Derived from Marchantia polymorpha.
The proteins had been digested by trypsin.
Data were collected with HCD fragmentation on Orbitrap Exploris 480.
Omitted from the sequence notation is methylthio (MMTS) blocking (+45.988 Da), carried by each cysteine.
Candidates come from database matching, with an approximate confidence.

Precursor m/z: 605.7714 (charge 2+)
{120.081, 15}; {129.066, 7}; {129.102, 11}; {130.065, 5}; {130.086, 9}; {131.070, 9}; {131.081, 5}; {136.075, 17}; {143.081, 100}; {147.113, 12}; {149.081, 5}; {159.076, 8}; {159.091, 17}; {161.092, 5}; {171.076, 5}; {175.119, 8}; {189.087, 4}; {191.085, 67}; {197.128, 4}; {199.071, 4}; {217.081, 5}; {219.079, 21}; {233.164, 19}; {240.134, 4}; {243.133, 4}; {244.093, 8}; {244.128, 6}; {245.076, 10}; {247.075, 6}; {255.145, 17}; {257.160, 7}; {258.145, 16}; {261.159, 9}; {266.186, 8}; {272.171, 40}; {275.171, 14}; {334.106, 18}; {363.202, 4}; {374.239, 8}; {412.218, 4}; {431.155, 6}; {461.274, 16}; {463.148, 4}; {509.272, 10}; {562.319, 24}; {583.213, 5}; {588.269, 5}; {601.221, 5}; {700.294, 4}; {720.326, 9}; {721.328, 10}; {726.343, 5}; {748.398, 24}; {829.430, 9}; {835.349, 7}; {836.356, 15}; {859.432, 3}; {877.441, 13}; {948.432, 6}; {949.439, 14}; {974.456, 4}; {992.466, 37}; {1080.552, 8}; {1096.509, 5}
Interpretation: SMDEWTSVQK
How sure: firm
Chemical formula: C51H79N13O19S
Precursor mass error: -4.4 ppm
Bonds covered: 8 of 9
Cleavage: one end was not made by the enzyme
Residues the ladder does not order: S1-M2
What each peak is:
{120.081, 15} n/a; {129.066, 7} n/a; {129.102, 11} y1-H2O; {130.065, 5} n/a; {130.086, 9} y1-NH3; {131.070, 9} n/a; {131.081, 5} n/a; {136.075, 17} n/a; {143.081, 100} n/a; {147.113, 12} y1; {149.081, 5} n/a; {159.076, 8} n/a; {159.091, 17} immonium W; {161.092, 5} n/a; {171.076, 5} n/a; {175.119, 8} n/a; {189.087, 4} n/a; {191.085, 67} a2; {197.128, 4} n/a; {199.071, 4} n/a; {217.081, 5} n/a; {219.079, 21} b2; {233.164, 19} n/a; {240.134, 4} n/a; {243.133, 4} n/a; {244.093, 8} n/a; {244.128, 6} n/a; {245.076, 10} n/a; {247.075, 6} n/a; {255.145, 17} n/a; {257.160, 7} y2-H2O; {258.145, 16} y2-NH3; {261.159, 9} n/a; {266.186, 8} n/a; {272.171, 40} n/a; {275.171, 14} y2; {334.106, 18} b3; {363.202, 4} n/a; {374.239, 8} y3; {412.218, 4} n/a; {431.155, 6} internal DEW; {461.274, 16} y4; {463.148, 4} b4; {509.272, 10} n/a; {562.319, 24} y5; {583.213, 5} n/a; {588.269, 5} n/a; {601.221, 5} n/a; {700.294, 4} n/a; {720.326, 9} n/a; {721.328, 10} n/a; {726.343, 5} n/a; {748.398, 24} y6; {829.430, 9} n/a; {835.349, 7} n/a; {836.356, 15} n/a; {859.432, 3} y7-H2O; {877.441, 13} y7; {948.432, 6} n/a; {949.439, 14} n/a; {974.456, 4} y8-H2O; {992.466, 37} y8; {1080.552, 8} n/a; {1096.509, 5} n/a